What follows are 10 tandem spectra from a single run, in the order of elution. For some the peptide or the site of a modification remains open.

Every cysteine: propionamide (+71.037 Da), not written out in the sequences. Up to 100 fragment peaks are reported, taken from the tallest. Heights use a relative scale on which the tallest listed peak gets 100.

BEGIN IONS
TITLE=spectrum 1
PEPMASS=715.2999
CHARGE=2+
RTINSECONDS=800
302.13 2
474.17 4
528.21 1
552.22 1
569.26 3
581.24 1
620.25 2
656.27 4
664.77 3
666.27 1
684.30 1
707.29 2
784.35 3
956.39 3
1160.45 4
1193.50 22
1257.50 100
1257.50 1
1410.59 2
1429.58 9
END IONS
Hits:
  TAPGM[Oxidation]GDQSGCYR | near certain, 99%
Share of listed intensity explained: 93%
Fragment matches:
ion	m/z
y11+	1257.50
y11-CH4SO+	1193.50
p+	1429.58
y10+	1160.45
int. PGM[Oxidation]GD	474.17
y5+	656.27
y8+	956.39
y12++	664.77
y4+	569.26
y6+	784.35
y11-H2O++	620.25
y9++	552.22

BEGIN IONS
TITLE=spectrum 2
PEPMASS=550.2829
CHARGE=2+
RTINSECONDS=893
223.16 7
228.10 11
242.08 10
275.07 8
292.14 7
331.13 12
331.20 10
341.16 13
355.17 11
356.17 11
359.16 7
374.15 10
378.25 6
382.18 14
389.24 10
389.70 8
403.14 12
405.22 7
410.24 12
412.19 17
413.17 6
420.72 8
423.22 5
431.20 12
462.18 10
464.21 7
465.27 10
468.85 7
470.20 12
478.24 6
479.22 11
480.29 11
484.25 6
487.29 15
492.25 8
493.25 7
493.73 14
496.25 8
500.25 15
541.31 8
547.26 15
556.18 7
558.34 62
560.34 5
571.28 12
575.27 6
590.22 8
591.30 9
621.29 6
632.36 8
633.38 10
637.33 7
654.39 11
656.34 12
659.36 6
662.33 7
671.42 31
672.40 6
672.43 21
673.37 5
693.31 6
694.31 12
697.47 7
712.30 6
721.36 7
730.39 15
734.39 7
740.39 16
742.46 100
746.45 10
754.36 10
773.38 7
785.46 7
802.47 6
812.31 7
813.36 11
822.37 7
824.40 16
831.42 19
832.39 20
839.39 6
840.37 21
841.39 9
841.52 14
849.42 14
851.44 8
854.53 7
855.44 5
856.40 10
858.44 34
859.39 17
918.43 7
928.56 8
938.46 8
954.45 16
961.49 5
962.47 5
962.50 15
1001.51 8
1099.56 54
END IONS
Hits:
  HIQNMSEIK | very likely, 90%
Share of listed intensity explained: 17%
Fragment matches:
ion	m/z
p+	1099.56
b7+	840.37
y7-NH3+	832.39
y7-H2O+	831.42
y8+	962.50
y7+	849.42
b6-NH3+	694.31
b6++	356.17
y3+	389.24
b7-H2O+	822.37
a2+	223.16
y6+	721.36
b4+	493.25
b6-H2O+	693.31

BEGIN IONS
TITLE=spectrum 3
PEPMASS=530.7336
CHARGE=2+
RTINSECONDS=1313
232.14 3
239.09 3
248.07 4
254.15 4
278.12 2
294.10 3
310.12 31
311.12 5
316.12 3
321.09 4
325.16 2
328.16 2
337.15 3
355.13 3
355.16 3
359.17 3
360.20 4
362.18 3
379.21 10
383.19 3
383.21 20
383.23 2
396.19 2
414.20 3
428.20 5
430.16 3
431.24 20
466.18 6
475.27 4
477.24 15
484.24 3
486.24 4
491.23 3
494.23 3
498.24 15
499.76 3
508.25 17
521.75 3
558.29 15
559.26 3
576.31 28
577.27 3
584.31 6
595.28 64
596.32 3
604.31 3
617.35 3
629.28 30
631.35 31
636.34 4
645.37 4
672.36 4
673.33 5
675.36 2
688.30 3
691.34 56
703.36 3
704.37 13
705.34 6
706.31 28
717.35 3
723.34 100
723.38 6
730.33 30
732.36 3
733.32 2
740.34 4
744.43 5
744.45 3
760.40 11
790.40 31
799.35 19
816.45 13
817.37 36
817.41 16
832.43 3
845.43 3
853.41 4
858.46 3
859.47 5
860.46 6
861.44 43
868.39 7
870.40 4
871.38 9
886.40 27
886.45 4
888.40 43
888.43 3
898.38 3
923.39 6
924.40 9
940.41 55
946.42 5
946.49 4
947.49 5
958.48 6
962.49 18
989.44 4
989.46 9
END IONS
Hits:
  CYQSEFGR | near certain, 99%
Share of listed intensity explained: 27%
Fragment matches:
ion	m/z
y6+	723.34
y5+	595.28
a2+	310.12
y6-NH3+	706.31
y7+	886.40
y4+	508.25
y3+	379.21
y7-H2O+	868.39
b3+	466.18
y5-H2O+	577.27
y4-NH3+	491.23
y2+	232.14
y3-NH3+	362.18

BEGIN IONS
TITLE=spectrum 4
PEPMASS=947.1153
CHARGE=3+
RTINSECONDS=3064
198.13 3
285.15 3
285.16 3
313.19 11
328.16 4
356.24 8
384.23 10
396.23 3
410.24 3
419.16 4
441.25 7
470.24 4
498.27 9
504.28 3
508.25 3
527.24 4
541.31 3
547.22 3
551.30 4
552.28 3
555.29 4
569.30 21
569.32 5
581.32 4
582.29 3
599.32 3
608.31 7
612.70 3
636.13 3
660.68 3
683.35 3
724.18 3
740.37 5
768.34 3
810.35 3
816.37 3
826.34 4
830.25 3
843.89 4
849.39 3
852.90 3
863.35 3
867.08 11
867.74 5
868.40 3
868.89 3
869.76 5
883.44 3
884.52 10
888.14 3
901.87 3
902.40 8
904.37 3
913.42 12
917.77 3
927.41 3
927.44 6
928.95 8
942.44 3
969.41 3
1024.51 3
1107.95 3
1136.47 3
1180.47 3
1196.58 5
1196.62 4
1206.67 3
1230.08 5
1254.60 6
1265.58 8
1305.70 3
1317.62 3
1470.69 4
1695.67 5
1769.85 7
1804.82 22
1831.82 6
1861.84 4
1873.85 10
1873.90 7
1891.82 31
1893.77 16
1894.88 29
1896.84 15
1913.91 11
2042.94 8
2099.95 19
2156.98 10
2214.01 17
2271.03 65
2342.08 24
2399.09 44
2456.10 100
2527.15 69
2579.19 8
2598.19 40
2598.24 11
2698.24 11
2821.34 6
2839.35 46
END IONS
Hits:
  AAVAAGGAGGGGEGSTDGGM[Oxidation]SPSHPLGILTDR | very likely, 90%
Share of listed intensity explained: 57%
Fragment matches:
ion	m/z
y27+	2456.10
y28+	2527.15
y24+	2271.03
y26+	2399.09
y29+	2598.19
b24-CH4SO+	1891.82
y25+	2342.08
b8+	569.30
y21+	2099.95
y23+	2214.01
y19+	1913.91
b4+	313.19
b5+	384.23
y8+	884.52
y22+	2156.98
b7+	498.27
y18++	928.95
y20+	2042.94
b9-H2O+	608.31
y17+	1769.85
b6+	441.25
b11+	740.37
b8-H2O+	551.30
int. M[Oxidation]SPS	419.16
b10+	683.35
b24-H2O++	969.41
y4+	504.28
a8+	541.31

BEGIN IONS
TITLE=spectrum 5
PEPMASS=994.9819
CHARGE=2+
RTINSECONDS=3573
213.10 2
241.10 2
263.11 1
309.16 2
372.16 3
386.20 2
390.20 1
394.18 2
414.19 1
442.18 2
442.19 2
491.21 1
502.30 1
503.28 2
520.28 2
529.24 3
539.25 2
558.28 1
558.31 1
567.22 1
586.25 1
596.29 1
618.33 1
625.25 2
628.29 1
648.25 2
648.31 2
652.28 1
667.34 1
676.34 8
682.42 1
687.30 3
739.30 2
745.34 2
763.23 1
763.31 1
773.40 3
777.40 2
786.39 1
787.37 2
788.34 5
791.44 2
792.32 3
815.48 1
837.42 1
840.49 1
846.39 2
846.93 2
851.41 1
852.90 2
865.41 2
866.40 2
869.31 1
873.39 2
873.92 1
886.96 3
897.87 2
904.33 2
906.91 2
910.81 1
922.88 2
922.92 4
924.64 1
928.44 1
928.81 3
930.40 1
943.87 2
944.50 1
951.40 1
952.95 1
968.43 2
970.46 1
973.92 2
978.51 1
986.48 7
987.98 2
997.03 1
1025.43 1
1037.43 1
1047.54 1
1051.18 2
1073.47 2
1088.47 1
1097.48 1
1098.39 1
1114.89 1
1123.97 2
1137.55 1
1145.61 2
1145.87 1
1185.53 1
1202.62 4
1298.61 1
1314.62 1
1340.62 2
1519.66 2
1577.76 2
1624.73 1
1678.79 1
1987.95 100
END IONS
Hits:
  SPQTNGTTGVEQICVDIR | very likely, 90%
Share of listed intensity explained: 10%
Fragment matches:
ion	m/z
y5+	676.34
p-NH3++	986.48
y10+	1202.62
y9+	1145.61
y3-NH3+	386.20
b8+	787.37
y4+	502.30
b4+	414.19

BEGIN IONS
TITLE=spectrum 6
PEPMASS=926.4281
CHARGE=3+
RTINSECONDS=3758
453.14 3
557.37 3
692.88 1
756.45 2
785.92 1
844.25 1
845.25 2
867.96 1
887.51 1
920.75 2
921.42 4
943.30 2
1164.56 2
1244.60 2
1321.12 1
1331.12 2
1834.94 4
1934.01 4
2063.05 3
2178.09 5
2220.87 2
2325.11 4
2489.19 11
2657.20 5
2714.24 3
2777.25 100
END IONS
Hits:
  CDYM[Oxidation]DEVTYGELEKEEAQPIVTK | very likely, 90%
Share of listed intensity explained: 81%
Fragment matches:
ion	m/z
p+	2777.25
y19+	2178.09
y17+	1934.01
y16+	1834.94
y20+	2325.11
y5+	557.37
b3+	453.14
y18+	2063.05
p-NH3+++	920.75
y21++	1244.60
b18+	2220.87
b7+	943.30
y7+	756.45
y12++	692.88
b6+	844.25
y14++	785.92

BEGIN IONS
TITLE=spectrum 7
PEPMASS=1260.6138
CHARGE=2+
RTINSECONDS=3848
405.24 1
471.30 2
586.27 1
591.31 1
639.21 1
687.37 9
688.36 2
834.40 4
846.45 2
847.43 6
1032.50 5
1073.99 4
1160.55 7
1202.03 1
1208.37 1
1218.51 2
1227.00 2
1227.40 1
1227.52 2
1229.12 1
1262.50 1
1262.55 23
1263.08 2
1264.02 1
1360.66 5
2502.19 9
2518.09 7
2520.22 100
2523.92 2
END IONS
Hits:
  FIIGESQAGEQPTQTVM[Oxidation]PGQVMR | very likely, 85%
Share of listed intensity explained: 66%
Fragment matches:
ion	m/z
p+	2520.22
y6+	687.37
b11+	1160.55
b10+	1032.50
y12+	1360.66
y20++	1073.99
y7+	834.40
b8+	846.45

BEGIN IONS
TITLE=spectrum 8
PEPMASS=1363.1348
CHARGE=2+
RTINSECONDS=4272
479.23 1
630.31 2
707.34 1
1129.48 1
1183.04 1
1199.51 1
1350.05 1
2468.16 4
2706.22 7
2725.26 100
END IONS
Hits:
  EQTTGLAAELQQQQAEYEDLM[Oxidation]GQK | toss-up, 60%
Fragment matches:
ion	m/z
p+	2725.26
y22+	2468.16
b6+	630.31
y4+	479.23
y6+	707.34

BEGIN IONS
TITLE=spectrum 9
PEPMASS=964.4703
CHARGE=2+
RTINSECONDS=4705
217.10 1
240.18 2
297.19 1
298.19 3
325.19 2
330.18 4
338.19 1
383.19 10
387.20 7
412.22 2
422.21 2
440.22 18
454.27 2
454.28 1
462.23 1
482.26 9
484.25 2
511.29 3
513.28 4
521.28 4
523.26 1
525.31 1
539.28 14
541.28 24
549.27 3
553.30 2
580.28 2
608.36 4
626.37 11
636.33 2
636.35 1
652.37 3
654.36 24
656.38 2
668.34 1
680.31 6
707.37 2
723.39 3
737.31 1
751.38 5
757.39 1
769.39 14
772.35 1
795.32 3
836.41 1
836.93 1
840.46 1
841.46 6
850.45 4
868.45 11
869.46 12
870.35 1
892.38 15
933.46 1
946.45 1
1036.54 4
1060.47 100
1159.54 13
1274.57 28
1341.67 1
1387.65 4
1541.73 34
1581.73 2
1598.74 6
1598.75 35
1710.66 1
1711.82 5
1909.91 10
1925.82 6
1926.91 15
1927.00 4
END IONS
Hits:
  M[Oxidation]EGDLNDLELQLGHATR | very likely, 90%
Share of listed intensity explained: 17%
Fragment matches:
ion	m/z
b11+	1274.57
y5+	541.28
y6+	654.36
b12+	1387.65
y3-NH3+	330.18
b14+	1581.73
y4+	484.25
y5-H2O+	523.26
y6-H2O+	636.35

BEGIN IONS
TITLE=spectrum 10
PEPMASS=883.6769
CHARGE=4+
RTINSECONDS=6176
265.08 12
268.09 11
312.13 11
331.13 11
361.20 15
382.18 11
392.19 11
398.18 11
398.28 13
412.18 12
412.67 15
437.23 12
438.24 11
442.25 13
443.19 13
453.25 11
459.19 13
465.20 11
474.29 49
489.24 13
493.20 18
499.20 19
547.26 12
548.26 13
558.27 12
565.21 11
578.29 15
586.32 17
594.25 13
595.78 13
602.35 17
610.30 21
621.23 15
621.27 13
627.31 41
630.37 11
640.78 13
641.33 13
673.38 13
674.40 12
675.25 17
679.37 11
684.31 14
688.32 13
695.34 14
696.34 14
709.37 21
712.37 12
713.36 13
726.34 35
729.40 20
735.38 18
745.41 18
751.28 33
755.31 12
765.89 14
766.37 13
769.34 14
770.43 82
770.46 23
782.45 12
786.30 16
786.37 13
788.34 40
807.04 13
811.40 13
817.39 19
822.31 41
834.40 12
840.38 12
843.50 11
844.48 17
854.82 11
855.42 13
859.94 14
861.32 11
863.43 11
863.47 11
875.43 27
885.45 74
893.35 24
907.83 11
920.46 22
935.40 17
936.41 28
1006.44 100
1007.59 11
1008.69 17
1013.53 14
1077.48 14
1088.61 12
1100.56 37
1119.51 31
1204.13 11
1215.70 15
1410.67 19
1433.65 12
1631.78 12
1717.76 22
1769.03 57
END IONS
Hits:
  FDTEEEAIAIANAADVGLAGYFYSQDPAQIWR | very likely, 90%
Share of listed intensity explained: 32%
Fragment matches:
ion	m/z
b9+	1006.44
y6+	770.43
y7+	885.45
y3+	474.29
b7+	822.31
y9+	1100.56
b6+	751.28
b10+	1119.51
y11+	1410.67
b4+	493.20
y4+	602.35
b8+	935.40
y2+	361.20
y8+	1013.53
y5+	673.38
int. QDPA	412.18
int. SQD	331.13
a4+	465.20

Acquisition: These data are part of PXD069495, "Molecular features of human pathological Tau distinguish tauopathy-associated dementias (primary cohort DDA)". Organism: Homo sapiens. Sample conditions: material: cerebral cortex; clinical group: chronic traumatic encephalopathy; extract: sarkosyl-insoluble fraction. Digestion was done with trypsin. Acquisition instrument: timsTOF Pro.